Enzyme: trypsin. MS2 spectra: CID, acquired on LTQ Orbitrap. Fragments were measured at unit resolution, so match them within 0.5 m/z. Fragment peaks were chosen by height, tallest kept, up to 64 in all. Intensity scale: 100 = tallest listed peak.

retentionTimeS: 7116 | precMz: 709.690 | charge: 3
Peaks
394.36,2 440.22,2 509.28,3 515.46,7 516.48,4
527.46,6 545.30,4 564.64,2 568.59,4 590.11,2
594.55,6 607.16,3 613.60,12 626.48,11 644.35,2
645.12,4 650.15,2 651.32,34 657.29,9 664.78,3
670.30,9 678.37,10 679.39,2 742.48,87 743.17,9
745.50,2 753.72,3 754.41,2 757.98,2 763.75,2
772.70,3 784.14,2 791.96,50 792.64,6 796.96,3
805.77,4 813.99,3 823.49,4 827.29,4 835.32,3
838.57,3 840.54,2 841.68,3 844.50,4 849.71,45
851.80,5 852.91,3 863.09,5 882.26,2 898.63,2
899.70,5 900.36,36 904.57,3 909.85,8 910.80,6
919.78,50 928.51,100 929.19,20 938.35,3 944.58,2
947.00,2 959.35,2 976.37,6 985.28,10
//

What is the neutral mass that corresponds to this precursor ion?
(m/z − 1.00728) × 3 = 2126.048 Da.

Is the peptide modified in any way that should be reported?
No, nothing to report.

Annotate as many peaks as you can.
515.46 y4, 678.37 y12²⁺, 742.48 y14²⁺, 791.96 y15²⁺, 849.71 y16²⁺, 900.36 y17²⁺, 928.51 y18²⁺, 985.28 y19²⁺, 657.29 y19³⁺, 545.30 b6, 644.35 b7, 626.48 b7-H2O

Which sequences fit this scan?
TGLGTDVAGGYSSSMLDAIRR, near certain